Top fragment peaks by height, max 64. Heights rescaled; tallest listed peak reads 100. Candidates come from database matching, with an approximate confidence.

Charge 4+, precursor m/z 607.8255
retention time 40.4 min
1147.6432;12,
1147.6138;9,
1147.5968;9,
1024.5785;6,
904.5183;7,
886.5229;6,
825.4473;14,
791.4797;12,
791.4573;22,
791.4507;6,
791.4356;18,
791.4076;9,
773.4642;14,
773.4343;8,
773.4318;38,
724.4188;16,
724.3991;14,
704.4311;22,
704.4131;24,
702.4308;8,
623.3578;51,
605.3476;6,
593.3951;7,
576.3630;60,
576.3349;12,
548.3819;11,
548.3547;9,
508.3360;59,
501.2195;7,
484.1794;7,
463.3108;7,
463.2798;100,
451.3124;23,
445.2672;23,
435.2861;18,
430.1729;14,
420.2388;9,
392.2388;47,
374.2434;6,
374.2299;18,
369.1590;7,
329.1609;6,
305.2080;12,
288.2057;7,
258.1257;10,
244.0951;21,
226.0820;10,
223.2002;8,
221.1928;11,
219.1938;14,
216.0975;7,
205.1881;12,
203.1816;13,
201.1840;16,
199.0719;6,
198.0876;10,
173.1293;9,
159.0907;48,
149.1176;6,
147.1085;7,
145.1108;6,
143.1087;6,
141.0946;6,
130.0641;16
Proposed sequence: [iTRAQ8plex]-SALQSINEWAAQTTDGK[iTRAQ8plex] [99%]
Mods: an iTRAQ 8-plex tag on the N-terminus and an iTRAQ 8-plex tag on K17
Formula: C91[13C]14H170N28[15N]2O35
Monoisotopic mass: 2427.2855 Da
Cleavages seen: 12 of 16
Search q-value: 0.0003
Source protein: Serpin H1 (SERPINH1, A0ABI7YBK5)
Protein positions: 226-242
What each peak is:
1147.6432;12 "?",
1147.6138;9 "b8",
1147.5968;9 "?",
1024.5785;6 "?",
904.5183;7 "b6",
886.5229;6 "b6-H2O",
825.4473;14 "y5",
791.4797;12 "?",
791.4573;22 "b5",
791.4507;6 "?",
791.4356;18 "?",
791.4076;9 "?",
773.4642;14 "?",
773.4343;8 "b5-H2O",
773.4318;38 "?",
724.4188;16 "y4",
724.3991;14 "?",
704.4311;22 "b4",
704.4131;24 "?",
702.4308;8 "?",
623.3578;51 "y3",
605.3476;6 "y3-H2O",
593.3951;7 "?",
576.3630;60 "b3",
576.3349;12 "?",
548.3819;11 "?",
548.3547;9 "?",
508.3360;59 "y2",
501.2195;7 "?",
484.1794;7 "?",
463.3108;7 "?",
463.2798;100 "b2",
451.3124;23 "y1",
445.2672;23 "b2-H2O",
435.2861;18 "a2",
430.1729;14 "?",
420.2388;9 "?",
392.2388;47 "b1",
374.2434;6 "?",
374.2299;18 "?",
369.1590;7 "?",
329.1609;6 "int WAA",
305.2080;12 "tag ion",
288.2057;7 "?",
258.1257;10 "?",
244.0951;21 "?",
226.0820;10 "?",
223.2002;8 "?",
221.1928;11 "?",
219.1938;14 "?",
216.0975;7 "int QS",
205.1881;12 "?",
203.1816;13 "?",
201.1840;16 "?",
199.0719;6 "?",
198.0876;10 "int QS-H2O",
173.1293;9 "?",
159.0907;48 "W immonium",
149.1176;6 "?",
147.1085;7 "?",
145.1108;6 "?",
143.1087;6 "?",
141.0946;6 "?",
130.0641;16 "?"

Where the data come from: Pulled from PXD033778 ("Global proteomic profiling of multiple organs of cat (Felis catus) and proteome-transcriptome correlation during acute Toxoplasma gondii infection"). The sample was obtained from Felis catus. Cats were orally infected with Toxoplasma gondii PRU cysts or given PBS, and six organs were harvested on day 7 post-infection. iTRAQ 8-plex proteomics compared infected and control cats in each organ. Proteins were subjected to digestion with trypsin. The mass spectrometer used for acquisition was TripleTOF 5600.